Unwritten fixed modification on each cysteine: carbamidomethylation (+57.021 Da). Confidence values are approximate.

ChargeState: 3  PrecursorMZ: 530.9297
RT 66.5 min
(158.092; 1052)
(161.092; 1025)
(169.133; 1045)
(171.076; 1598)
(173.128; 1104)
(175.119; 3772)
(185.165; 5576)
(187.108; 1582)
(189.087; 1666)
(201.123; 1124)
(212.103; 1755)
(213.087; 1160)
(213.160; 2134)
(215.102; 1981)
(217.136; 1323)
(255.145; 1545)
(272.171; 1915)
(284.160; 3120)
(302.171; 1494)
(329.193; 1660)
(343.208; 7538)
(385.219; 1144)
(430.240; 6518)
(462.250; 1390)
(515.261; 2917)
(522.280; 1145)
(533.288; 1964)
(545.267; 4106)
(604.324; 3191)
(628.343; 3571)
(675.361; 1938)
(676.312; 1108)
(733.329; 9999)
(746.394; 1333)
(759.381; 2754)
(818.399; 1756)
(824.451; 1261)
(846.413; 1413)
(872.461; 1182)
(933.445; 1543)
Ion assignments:
- 158.092: y1-17
- 161.092: internal-ST-28
- 171.076: internal-ST-18
- 173.128: internal-SL-28
- 175.119: y1
- 185.165: a2
- 187.108: internal-VS
- 189.087: internal-ST
- 201.123: internal-SL
- 213.160: b2
- 255.145: y2-17
- 272.171: y2
- 329.193: y3
- 430.240: y4
- 545.267: y5
- 676.312: y6
- 733.329: y7
- 846.413: y8
- 933.445: y9
Peptide candidates: {"LVSTEQSLGMDTGPR": "99%"}
Mods: none; Share of listed intensity explained: 53%; Bonds covered: 10 of 14; Neutral mass: 1589.767 Da; Order not shown by the fragments: L1-V2, S3-Q6

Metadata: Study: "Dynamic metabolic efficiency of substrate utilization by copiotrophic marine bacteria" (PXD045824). The study covers Alteromonas macleodii and Ruegeria pomeroyi DSS-3. Experimental condition: strain: DSS-3; material: cells; medium: glucose + acetate. Proteins were proteolysed with trypsin. Instrument | Orbitrap Fusion.